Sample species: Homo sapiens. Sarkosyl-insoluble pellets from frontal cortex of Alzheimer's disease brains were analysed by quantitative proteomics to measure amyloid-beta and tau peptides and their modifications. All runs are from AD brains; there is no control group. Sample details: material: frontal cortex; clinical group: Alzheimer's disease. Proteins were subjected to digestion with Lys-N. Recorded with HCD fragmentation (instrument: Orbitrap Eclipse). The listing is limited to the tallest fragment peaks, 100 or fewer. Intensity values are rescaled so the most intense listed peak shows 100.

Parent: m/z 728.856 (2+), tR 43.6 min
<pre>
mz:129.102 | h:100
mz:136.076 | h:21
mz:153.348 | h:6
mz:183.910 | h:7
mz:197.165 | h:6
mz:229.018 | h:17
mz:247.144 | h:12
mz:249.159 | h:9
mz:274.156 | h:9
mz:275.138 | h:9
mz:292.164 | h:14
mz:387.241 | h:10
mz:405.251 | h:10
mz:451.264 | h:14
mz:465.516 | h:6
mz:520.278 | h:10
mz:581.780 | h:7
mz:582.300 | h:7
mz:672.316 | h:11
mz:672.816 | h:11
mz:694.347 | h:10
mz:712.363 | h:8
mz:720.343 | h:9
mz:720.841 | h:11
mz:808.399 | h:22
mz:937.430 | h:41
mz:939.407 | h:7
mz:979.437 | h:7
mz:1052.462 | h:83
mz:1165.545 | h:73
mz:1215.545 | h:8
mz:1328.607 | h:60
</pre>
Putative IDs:
1. KYIDENQDRYI: 0.99
Modifications: none | Share of listed intensity explained: 65% | Bond coverage: 8 of 10 | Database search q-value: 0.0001 | Observed mass: 1455.697 Da | Order not fixed by the main ion series: Q7-D8, Y10-I11
Fragment annotation: 136.076 -> Y immonium | 274.156 -> b2-H2O | 275.138 -> b2-NH3 | 292.164 -> b2 | 387.241 -> b3-H2O | 405.251 -> b3 | 451.264 -> y3 | 520.278 -> b4 | 581.780 -> b9 2+ | 694.347 -> y5 | 720.343 -> precursor-NH3 2+ | 720.841 -> precursor-NH3 2+ M+1 | 808.399 -> y6 | 937.430 -> y7 | 1052.462 -> y8 | 1165.545 -> y9 | 1328.607 -> y10